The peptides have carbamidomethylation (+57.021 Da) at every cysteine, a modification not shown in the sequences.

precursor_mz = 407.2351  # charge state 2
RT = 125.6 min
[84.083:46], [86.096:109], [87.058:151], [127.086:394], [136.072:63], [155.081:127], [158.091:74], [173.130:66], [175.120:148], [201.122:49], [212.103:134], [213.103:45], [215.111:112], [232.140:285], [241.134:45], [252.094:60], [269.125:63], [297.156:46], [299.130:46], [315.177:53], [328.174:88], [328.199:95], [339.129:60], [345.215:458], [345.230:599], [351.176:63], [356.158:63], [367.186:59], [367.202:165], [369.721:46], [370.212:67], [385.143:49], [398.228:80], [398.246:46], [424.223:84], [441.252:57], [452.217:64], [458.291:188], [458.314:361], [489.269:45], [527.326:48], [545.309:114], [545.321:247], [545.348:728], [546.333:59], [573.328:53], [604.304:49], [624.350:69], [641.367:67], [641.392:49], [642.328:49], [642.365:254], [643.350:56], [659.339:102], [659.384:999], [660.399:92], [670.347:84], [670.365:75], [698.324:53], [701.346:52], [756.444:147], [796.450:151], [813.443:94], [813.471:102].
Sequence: GPNSIIGR
Est. probability: 99%
Theoretical neutral mass: 812.4505 Da | Precursor mass error: +6.4 ppm | Intensity explained: 66% | Source protein: Superoxide dismutase [Cu-Zn] B (sod1-b, P15107) | Species: Xenopus laevis | Precursor neutral mass: 812.456 Da
Peaks accounted for:
86.096 imm L/I
87.058 imm N
127.086 a2
155.081 b2
158.091 y1-NH3
173.130 internal-SI-CO
175.120 y1
201.122 internal-SI
212.103 internal-PN
213.103 internal-PN+i
215.111 y2-NH3
232.140 y2
241.134 a3
252.094 b3-NH3
269.125 b3
328.199 y3-NH3
339.129 b4-NH3
345.230 y3
356.158 b4
369.721 y7-H2O^2
370.212 y7-NH3^2
398.228 parent-H2O^2
452.217 b5-NH3
458.314 y4
527.326 y5-H2O
545.348 y5
641.367 y6-H2O
642.365 y6-NH3
659.384 y6
660.399 y6+i
756.444 y7
813.471 parent

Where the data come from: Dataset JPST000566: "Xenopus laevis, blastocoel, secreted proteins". Organism(s): Xenopus laevis. NanoLC-MS/MS with miniaturized spray columns on Orbitrap Fusion Lumos, TripleTOF 5600 or Q Exactive. Digestion protease: trypsin.